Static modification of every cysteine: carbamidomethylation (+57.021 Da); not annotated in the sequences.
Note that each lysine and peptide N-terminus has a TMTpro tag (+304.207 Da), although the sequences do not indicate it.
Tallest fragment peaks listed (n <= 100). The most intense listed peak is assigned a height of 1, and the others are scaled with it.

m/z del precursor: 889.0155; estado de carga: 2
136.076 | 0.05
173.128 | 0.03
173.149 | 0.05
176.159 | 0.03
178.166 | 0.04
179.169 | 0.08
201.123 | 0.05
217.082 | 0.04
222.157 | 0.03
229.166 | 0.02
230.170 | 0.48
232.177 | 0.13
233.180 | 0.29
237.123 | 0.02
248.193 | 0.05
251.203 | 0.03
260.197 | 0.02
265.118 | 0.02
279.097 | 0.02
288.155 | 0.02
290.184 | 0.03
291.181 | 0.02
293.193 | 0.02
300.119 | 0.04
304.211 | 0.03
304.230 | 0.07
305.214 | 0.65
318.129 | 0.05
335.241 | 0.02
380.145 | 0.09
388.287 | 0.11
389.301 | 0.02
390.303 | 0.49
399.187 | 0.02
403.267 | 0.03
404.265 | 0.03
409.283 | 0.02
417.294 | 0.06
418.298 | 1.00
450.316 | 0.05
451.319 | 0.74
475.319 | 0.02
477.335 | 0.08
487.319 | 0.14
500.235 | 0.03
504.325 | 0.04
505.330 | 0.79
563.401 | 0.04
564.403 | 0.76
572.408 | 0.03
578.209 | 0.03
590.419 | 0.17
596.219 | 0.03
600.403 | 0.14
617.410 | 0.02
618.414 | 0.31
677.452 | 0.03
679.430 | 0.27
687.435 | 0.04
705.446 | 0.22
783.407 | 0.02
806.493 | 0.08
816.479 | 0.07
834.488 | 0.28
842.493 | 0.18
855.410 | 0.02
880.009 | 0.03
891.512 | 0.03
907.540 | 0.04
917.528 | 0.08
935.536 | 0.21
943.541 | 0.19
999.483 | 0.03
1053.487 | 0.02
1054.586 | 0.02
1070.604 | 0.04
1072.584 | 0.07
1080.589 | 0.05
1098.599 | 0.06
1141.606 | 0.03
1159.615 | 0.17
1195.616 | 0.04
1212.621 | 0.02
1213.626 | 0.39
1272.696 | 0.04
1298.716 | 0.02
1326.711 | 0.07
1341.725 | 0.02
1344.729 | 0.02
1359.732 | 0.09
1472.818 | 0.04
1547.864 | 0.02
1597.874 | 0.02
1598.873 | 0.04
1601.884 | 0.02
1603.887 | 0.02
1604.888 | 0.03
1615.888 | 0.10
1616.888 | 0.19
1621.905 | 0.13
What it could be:
1. LSISETYDLK | 0.99
Theoretical neutral mass: 1776.0166 Da; Error: -0.1 ppm; Matched intensity: 75%; Bond coverage: 9 of 9; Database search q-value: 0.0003; Residues the ladder does not order: none
Fragment annotation:
451.32 → y1
564.40 → y2
679.43 → y3
842.49 → y4
943.54 → y5
1072.58 → y6
1159.62 → y7
1272.70 → y8
1359.73 → y9
418.30 → b1
505.33 → b2
618.41 → b3
705.45 → b4
834.49 → b5
935.54 → b6
1098.60 → b7
1213.63 → b8
1326.71 → b9
1141.61 → y7-18
1341.73 → y9-18
487.32 → b2-18
600.40 → b3-18
687.44 → b4-18
816.48 → b5-18
917.53 → b6-18
1080.59 → b7-18
1195.62 → b8-18
390.30 → a1
477.34 → a2
590.42 → a3
677.45 → a4
806.49 → a5
907.54 → a6
1070.60 → a7
1298.72 → a9
880.01 → precursor-18^2
173.13 → internal-SI-28
201.12 → internal-SI
217.08 → internal-SE
237.12 → internal-TY-28
265.12 → internal-TY
279.10 → internal-YD
288.16 → internal-SIS
300.12 → internal-SET-18
318.13 → internal-SET
380.15 → internal-TYD
136.08 → immonium Y
305.21 → intact tag

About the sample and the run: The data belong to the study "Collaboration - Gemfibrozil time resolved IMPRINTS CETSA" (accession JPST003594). Organism of origin: Homo sapiens. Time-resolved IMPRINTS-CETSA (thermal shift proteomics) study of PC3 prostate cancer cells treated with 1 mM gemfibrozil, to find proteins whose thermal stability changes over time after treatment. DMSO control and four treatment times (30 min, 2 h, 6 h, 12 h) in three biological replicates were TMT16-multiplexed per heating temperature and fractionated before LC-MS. PC3 cells treated with gemfibrozil or DMSO, heat-challenged at several temperatures, soluble proteins digested, TMT16 labelled and pooled per temperature, fractionated offline, analysed on a Q Exactive. Recorded for this sample: strain: PC3; fraction: 12. Proteolysis: trypsin. Acquisition: HCD on Q Exactive.